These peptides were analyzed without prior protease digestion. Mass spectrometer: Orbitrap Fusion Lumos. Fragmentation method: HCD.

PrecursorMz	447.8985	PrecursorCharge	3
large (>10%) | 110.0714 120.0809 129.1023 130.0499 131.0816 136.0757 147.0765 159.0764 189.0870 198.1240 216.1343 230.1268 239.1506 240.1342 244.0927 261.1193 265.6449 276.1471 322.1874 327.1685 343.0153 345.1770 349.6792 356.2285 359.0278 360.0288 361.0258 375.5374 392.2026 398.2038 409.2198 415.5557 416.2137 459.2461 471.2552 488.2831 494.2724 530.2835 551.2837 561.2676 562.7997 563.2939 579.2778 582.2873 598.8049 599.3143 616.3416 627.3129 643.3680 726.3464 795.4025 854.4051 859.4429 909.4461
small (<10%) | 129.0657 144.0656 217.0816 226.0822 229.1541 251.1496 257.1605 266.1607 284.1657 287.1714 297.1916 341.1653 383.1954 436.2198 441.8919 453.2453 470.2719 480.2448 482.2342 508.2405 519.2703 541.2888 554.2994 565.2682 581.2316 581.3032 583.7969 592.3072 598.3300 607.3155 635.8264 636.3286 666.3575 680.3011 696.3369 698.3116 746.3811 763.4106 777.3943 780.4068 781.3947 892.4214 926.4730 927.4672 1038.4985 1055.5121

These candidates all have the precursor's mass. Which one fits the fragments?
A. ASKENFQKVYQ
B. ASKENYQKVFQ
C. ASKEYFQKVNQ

Candidate C, ASKEYFQKVNQ.

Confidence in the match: almost certain, 99%
Annotation:
120.0809	F immonium
129.0657	y1-18
130.0499	y1-17
131.0816	a2
136.0757	Y immonium
147.0765	y1
159.0764	b2
244.0927	y2-17
261.1193	y2
287.1714	b3
327.1685	internal SKE-18
345.1770	internal SKE
356.2285	internal QKV
398.2038	b4-18
416.2137	b4
441.8919	prec-18^3+
470.2719	y4-18
471.2552	y4-17
488.2831	y4
508.2405	internal SKEY
541.2888	b9^2+
551.2837	a5
561.2676	b5-18
579.2778	b5
583.7969	y9-17^2+
592.3072	y9^2+
599.3143	y5-17
616.3416	y5
627.3129	y10-17^2+
635.8264	y10^2+
636.3286	y10^2+ 13C
726.3464	b6
746.3811	y6-17
763.4106	y6
854.4051	b7
909.4461	y7-17
926.4730	y7
1038.4985	y8-17
1055.5121	y8
Probably mixed in: DTHKSEIAHRF (3+, m/z 447.56): b2 217.0816, y2 322.1874, y3 459.2461, b4 482.2342, y4 530.2835, y5 643.3680, b6 698.3116, y7 859.4429